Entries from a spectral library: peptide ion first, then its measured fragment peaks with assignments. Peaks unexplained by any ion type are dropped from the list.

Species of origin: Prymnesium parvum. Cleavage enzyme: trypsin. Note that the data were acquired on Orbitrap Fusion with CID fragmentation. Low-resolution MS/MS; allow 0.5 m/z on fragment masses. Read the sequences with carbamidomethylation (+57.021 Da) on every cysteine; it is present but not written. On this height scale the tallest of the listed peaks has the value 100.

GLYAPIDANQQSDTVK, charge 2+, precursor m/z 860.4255
334.23 9 b3
347.20 2 y3
377.22 6 a4
405.20 11 b4
462.22 3 y4
502.28 3 b5
549.21 6 y5
615.39 6 b6
658.26 44 y12++
677.46 7 y6
693.87 27 y13++
775.28 8 y14++
801.49 4 b8
805.44 7 y7
919.47 10 y8
990.47 6 y9
1043.44 3 b10
1105.51 18 y10
1171.64 2 b11
1218.57 3 y11
1315.67 100 y12
1386.61 7 y13
Reliability: secure, 99%

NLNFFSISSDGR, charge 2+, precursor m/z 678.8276
200.17 8 a2
211.15 9 b2-NH3
228.18 27 b2
232.10 10 y2
314.22 6 a3
325.16 6 b3-NH3
342.17 18 b3
347.22 12 y3
434.16 31 y4
435.16 8 y4 isotope
472.21 10 b4-NH3
489.28 52 b4
490.20 8 b4 isotope
521.20 100 y5
565.31 11 y10++
608.37 6 a5
619.21 19 b5-NH3
634.33 40 y6
635.27 7 y6 isotope
636.37 29 b5
637.35 9 b5 isotope
670.31 43 precursor-H2O++
706.33 6 b6-NH3
721.41 72 y7
722.38 15 y7 isotope
818.36 31 b7-H2O
836.45 16 b7
868.43 85 y8
869.39 34 y8 isotope
906.53 10 b8-NH3
923.41 13 b8
1015.54 44 y9
1016.41 30 y9 isotope
1125.64 8 b10
1129.56 76 y10
1130.56 29 y10 isotope
Reliability: secure, 99%

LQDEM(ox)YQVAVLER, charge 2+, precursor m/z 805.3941
242.13 8 b2
304.17 19 y2
417.30 100 y3
418.21 9 y3 isotope
468.24 5 b4-H2O
486.31 5 b4
516.41 35 y4
517.39 10 y4 isotope
587.35 84 y5
588.38 18 y5 isotope
615.33 11 b5-H2O
633.25 10 b5
686.49 32 y6
687.51 7 y6 isotope
748.98 6 y12++
814.46 26 y7
815.40 8 y7 isotope
924.42 14 b7
977.58 28 y8
978.54 16 y8 isotope
1006.44 6 b8-NH3
1023.38 26 b8
1094.46 9 b9
1095.44 7 b9 isotope
1124.56 14 y9
1125.57 6 y9 isotope
1176.60 6 b10-NH3
1193.62 55 b10
1194.51 25 b10 isotope
1253.76 15 y10
1306.56 9 b11
1307.63 8 b11 isotope
1368.74 55 y11
1369.65 30 y11 isotope
1435.57 6 b12
Reliability: secure, 99%